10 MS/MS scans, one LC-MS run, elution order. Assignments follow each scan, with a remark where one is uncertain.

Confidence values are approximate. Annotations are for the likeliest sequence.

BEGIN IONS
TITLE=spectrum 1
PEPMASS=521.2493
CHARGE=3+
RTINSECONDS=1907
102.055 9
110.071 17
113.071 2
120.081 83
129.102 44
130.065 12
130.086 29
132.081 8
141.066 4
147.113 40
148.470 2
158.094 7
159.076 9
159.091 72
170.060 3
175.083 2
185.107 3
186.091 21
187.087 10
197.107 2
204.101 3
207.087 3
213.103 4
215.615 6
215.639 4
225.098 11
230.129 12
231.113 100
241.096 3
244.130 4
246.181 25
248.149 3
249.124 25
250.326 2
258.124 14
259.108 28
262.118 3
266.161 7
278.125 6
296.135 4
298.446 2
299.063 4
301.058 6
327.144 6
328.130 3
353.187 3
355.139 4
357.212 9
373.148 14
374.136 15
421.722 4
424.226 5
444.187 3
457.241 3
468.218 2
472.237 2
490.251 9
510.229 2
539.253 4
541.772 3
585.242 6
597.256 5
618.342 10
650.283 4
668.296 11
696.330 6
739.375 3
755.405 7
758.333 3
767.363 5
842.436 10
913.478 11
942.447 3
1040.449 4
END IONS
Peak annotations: 147.113 -> y1 +K | 246.181 -> y2 +V | 490.251 -> y4 +DE | 618.342 -> y5 +K | 755.405 -> y6 +H | 842.436 -> y7 +S | 421.722 -> y7^2 | 913.478 -> y8 +A | 457.241 -> y8^2 | 129.102 -> y1-18 | 130.086 -> y1-17 | 357.212 -> y3-18 | 472.237 -> y4-18 | 541.772 -> y9-17^2 | 259.108 -> b2-18 | 373.148 -> b3-18 | 374.136 -> b3-17 | 444.187 -> b4-18 | 102.055 -> a1 | 249.124 -> a2 | 141.066 -> int. AS-18 | 159.076 -> int. AS | 207.087 -> int. SH-18 | 225.098 -> int. SH | 230.129 -> int. AW-28 | 244.130 -> int. KD | 258.124 -> int. AW | 262.118 -> int. FN | 266.161 -> int. HK | 278.125 -> int. ASH-18 | 296.135 -> int. ASH | 468.218 -> int. SHKD | 510.229 -> int. HKDE | 110.071 -> imm(H) | 120.081 -> imm(F) | 159.091 -> imm(W)
Putative IDs:
  EFNAWASHKDEVK at M+1, 0.55
  EFN(deam)AWASHKDEVK, 0.35
Either deamidation, or the instrument picked a heavier isotope.
Protein match: GMP synthase [glutamine-hydrolyzing] subunit A (guaAA, Q58970)
Organism: Methanocaldococcus jannaschii

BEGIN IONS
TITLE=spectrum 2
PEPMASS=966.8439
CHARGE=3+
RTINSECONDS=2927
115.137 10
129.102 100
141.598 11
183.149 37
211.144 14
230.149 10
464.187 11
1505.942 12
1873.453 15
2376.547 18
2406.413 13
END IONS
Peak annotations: 230.149 -> b2 +KT | 129.102 -> y1-18
Putative IDs:
  KTKPIYGVQFHPEVAHTEYGNEILK, 0.60

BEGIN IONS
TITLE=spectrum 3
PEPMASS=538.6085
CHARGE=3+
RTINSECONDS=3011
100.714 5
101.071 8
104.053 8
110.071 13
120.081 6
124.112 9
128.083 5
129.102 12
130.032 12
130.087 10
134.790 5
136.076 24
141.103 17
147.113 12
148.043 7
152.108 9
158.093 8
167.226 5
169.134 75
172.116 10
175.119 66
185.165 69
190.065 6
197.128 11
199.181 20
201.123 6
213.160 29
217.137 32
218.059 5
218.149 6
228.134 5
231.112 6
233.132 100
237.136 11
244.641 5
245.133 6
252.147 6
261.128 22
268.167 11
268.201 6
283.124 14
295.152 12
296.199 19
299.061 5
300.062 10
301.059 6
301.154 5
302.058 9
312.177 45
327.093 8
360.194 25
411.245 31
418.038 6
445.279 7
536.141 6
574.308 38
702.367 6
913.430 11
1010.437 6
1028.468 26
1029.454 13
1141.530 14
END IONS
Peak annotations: 175.119 -> y1 +R | 312.177 -> y2 +H | 411.245 -> y3 +V | 574.308 -> y4 +Y | 702.367 -> y5 +Q | 913.430 -> y8 +N(-nh3)GG | 1028.468 -> y9 +D | 1141.530 -> y10 +L | 261.128 -> b2 +M(ox)I | 360.194 -> b3 +V | 158.093 -> y1-17 | 295.152 -> y2-17 | 1010.437 -> y9-18 | 197.128 -> b2-64 | 296.199 -> b3-64 | 233.132 -> a2 | 185.165 -> int. IV-28 | 213.160 -> int. IV | 237.136 -> int. VH | 327.093 -> int. DN(-nh3)GG | 101.071 -> imm(Q) | 104.053 -> imm(M) | 110.071 -> imm(H) | 136.076 -> imm(Y)
Putative IDs:
  M(ox)IVILDN(-nh3)GGQYVHR, 0.70

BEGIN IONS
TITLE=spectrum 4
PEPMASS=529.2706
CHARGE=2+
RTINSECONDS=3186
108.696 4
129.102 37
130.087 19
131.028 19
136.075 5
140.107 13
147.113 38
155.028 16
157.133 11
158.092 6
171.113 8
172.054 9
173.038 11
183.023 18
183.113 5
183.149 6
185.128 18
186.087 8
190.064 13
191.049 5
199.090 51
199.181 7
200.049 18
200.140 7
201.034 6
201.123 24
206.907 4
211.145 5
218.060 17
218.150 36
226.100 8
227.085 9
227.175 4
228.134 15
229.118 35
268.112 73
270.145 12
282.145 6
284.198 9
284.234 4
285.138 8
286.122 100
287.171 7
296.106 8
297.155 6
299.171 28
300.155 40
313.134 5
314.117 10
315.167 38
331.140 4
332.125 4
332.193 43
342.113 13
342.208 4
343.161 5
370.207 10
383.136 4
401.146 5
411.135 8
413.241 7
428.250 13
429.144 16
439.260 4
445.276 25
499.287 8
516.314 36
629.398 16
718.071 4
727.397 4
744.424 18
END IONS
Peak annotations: -
Putative IDs: no reliable match

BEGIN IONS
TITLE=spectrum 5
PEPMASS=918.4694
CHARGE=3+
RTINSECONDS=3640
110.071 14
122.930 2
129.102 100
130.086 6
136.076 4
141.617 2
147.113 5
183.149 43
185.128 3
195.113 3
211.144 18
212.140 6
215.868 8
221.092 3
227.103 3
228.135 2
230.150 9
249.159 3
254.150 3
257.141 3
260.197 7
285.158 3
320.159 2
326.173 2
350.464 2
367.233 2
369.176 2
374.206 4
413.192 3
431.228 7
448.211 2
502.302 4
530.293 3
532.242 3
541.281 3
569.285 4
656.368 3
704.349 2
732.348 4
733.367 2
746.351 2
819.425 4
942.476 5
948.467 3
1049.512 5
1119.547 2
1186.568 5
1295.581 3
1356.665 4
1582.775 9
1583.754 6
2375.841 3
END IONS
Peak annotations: 147.113 -> y1 +K | 260.197 -> y2 +L | 656.368 -> y6 | 819.425 -> y7 +Y | 948.467 -> y8 +E | 1049.512 -> y9 +T | 1186.568 -> y10 +H | 1582.775 -> y14 | 230.150 -> b2 +TK | 129.102 -> y1-18 | 130.086 -> y1-17 | 212.140 -> b2-18 | 285.158 -> int. GVQ | 320.159 -> int. YGV | 326.173 -> int. PEV | 374.206 -> int. PIY | 413.192 -> int. QFH | 431.228 -> int. PIYG | 502.302 -> int. KPIY | 110.071 -> imm(H) | 136.076 -> imm(Y)
Putative IDs:
  TKPIYGVQFHPEVAHTEYGN(-nh3)EILK, 0.35

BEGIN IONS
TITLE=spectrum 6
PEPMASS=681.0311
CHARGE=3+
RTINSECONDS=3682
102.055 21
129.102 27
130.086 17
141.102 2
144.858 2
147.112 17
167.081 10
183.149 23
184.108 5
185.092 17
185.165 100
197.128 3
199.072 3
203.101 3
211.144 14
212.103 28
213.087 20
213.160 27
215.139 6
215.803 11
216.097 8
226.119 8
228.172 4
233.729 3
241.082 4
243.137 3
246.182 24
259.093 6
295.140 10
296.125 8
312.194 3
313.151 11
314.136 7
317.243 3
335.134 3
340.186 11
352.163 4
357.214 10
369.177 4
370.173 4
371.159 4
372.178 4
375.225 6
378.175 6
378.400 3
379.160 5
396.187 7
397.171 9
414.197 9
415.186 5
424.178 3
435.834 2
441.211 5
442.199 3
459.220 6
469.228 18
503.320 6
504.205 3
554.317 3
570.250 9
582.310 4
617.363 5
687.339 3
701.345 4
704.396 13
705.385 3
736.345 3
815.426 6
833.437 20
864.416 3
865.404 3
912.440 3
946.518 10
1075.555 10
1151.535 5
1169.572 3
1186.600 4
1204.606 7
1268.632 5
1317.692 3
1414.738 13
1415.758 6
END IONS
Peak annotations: 147.112 -> y1 +K | 246.182 -> y2 +V | 375.225 -> y3 +E | 503.320 -> y4 +K | 617.363 -> y5 +N | 704.396 -> y6 +S | 833.437 -> y7 +E | 946.518 -> y8 +I | 1075.555 -> y9 +E | 1204.606 -> y10 +E | 1317.692 -> y11 +L | 1414.738 -> y12 +P | 213.160 -> b2 +IV | 129.102 -> y1-18 | 130.086 -> y1-17 | 228.172 -> y2-18 | 357.214 -> y3-18 | 815.426 -> y7-18 | 1186.600 -> y10-18 | 185.165 -> a2 | 183.149 -> int. PL-28 | 184.108 -> int. PN-28 | 185.092 -> int. TT-18 | 197.128 -> int. VP | 203.101 -> int. TT | 211.144 -> int. PL | 212.103 -> int. PN | 216.097 -> int. NT | 241.082 -> int. EE-18 | 259.093 -> int. EE | 295.140 -> int. PNT-18 | 312.194 -> int. TPL | 313.151 -> int. PNT | 340.186 -> int. PLE | 372.178 -> int. LEE | 414.197 -> int. PNTT | 459.220 -> int. ESNK | 469.228 -> int. PLEE | 582.310 -> int. PLEEI | 102.055 -> imm(E)
Putative IDs:
  IVPNTTPLEEIESNKEVK at M+1, 0.65
  IVPN(deam)TTPLEEIESNKEVK, 0.30
Either deamidation, or the instrument picked a heavier isotope.
Protein match: GMP synthase [glutamine-hydrolyzing] subunit A (guaAA, Q58970)
Organism: Methanocaldococcus jannaschii

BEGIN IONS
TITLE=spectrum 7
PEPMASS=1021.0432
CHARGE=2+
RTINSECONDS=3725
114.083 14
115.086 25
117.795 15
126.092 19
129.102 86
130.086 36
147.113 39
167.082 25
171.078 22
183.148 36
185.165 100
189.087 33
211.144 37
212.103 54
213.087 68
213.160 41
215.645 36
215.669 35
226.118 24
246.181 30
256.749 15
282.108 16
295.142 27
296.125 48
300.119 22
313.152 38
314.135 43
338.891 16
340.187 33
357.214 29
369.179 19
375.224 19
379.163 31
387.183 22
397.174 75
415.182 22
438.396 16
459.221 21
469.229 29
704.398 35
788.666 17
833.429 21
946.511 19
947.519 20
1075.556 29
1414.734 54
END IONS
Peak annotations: 147.113 -> y1 +K | 246.181 -> y2 +V | 375.224 -> y3 +E | 704.398 -> y6 +SNK | 833.429 -> y7 +E | 946.511 -> y8 +I | 1075.556 -> y9 +E | 1414.734 -> y12 +PLE | 213.160 -> b2 +IV | 129.102 -> y1-18 | 130.086 -> y1-17 | 357.214 -> y3-18 | 947.519 -> b9-18 | 185.165 -> a2 | 295.142 -> int. PNT-18 | 313.152 -> int. PNT | 340.187 -> int. PLE | 459.221 -> int. ESNK | 469.229 -> int. PLEE
Putative IDs:
  IVPNTTPLEEIESNKEVK at M+1, 0.75
  IVPN(deam)TTPLEEIESNKEVK, 0.20
Either deamidation, or the instrument picked a heavier isotope.
Protein match: GMP synthase [glutamine-hydrolyzing] subunit A (guaAA, Q58970)
Organism: Methanocaldococcus jannaschii

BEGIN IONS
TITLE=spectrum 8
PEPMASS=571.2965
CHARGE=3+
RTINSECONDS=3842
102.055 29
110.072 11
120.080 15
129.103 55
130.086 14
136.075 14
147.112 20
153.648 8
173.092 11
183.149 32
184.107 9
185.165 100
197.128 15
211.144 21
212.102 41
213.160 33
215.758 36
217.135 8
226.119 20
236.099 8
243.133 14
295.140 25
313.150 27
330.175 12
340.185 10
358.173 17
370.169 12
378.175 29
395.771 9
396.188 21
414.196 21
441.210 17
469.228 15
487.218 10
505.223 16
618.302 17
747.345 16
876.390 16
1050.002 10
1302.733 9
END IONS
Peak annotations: 147.112 -> y1 +K | 505.223 -> y4 +ES(fo)N | 618.302 -> y5 +I | 747.345 -> y6 +E | 876.390 -> y7 +E | 213.160 -> b2 +IV | 129.103 -> y1-18 | 130.086 -> y1-17 | 358.173 -> y3-18 | 487.218 -> y4-18 | 185.165 -> a2 | 295.140 -> int. PNT-18 | 313.150 -> int. PNT | 340.185 -> int. PLE | 414.196 -> int. PNTT | 469.228 -> int. PLEE | 102.055 -> imm(E)
Putative IDs:
  IVPNTTPLEEIES(fo)NK, 0.35

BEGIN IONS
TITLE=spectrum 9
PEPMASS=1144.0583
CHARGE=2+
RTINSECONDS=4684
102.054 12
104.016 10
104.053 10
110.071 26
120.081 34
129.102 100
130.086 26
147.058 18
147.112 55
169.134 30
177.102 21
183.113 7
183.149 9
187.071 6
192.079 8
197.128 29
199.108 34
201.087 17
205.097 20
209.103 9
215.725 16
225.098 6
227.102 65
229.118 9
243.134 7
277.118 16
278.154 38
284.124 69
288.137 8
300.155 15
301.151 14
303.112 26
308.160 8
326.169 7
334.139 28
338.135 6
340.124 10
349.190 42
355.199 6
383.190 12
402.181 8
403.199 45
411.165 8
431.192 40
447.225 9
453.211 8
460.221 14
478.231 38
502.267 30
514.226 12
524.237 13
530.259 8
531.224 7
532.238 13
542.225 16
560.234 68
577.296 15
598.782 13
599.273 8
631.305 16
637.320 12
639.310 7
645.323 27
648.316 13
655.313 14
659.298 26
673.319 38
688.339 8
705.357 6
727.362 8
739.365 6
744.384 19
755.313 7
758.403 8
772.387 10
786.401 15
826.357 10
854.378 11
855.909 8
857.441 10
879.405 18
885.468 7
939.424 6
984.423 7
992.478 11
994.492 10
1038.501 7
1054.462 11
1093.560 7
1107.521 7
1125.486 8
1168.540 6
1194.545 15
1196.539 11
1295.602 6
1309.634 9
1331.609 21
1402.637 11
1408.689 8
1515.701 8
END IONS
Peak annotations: 147.112 -> y1 +K | 278.154 -> y2 +M | 349.190 -> y3 +A | 478.231 -> y4 +E | 577.296 -> y5 +V | 705.357 -> y6 +Q | 879.405 -> y7 +C(pam) | 992.478 -> y8 +I | 1107.521 -> y9 +D | 1194.545 -> y10 +S | 1331.609 -> y11 +H | 1402.637 -> y12 +A | 1515.701 -> y13 +L | 197.128 -> b2 +VP | 326.169 -> b3 +E | 383.190 -> b4 +G | 530.259 -> b5 +F | 659.298 -> b6 +E | 772.387 -> b7 +I | 885.468 -> b8 +L | 1093.560 -> b10 +AH | 1295.602 -> b12 +SD | 648.316 -> b12^2 | 1408.689 -> b13 +I | 855.909 -> b15^2 +C(pam)Q | 129.102 -> y1-18 | 130.086 -> y1-17 | 460.221 -> y4-18 | 688.339 -> y6-17 | 308.160 -> b3-18 | 639.310 -> b12-18^2 | 169.134 -> a2 | 355.199 -> a4 | 502.267 -> a5 | 631.305 -> a6 | 284.124 -> int. PEG | 300.155 -> int. VEA | 334.139 -> int. EGF | 340.124 -> int. HSD | 402.181 -> int. C(pam)QV | 431.192 -> int. PEGF | 447.225 -> int. GFEI | 453.211 -> int. HSDI | 531.224 -> int. DIC(pam)Q | 560.234 -> int. PEGFE | 673.319 -> int. PEGFEI | 102.054 -> imm(E) | 104.053 -> imm(M) | 110.071 -> imm(H) | 120.081 -> imm(F)
Putative IDs:
  VPEGFEILAHSDIC(pam)QVEAMK, 0.90
Modified residues: propionamide on C14
Precursor error: -0.2 ppm
Share of listed intensity explained: 61%
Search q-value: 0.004
Protein match: GMP synthase [glutamine-hydrolyzing] subunit A (guaAA, Q58970)
Organism: Methanocaldococcus jannaschii

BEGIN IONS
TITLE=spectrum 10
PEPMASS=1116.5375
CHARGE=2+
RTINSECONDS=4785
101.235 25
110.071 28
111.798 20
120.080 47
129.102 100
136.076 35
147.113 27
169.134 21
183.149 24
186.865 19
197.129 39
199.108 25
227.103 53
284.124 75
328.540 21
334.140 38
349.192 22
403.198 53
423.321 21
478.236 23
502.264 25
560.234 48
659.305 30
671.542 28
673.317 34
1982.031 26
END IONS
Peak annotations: 147.113 -> y1 +K | 349.192 -> y3 +AM | 478.236 -> y4 +E | 197.129 -> b2 +VP | 659.305 -> b6 | 129.102 -> y1-18 | 169.134 -> a2 | 284.124 -> int. PEG | 334.140 -> int. EGF | 560.234 -> int. PEGFE | 673.317 -> int. PEGFEI | 110.071 -> imm(H) | 120.080 -> imm(F)
Putative IDs:
  VPEGFEILAH(ox)SDICQVEAMK, 0.55

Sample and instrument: The biological source of the sample is Methanocaldococcus jannaschii. Recorded for this sample: material: purified recombinant glutamine amidotransferase, in-gel tryptic peptides; genotype: D110N substitution. Peptides were produced with trypsin as the protease. These spectra were measured on Q Exactive HF.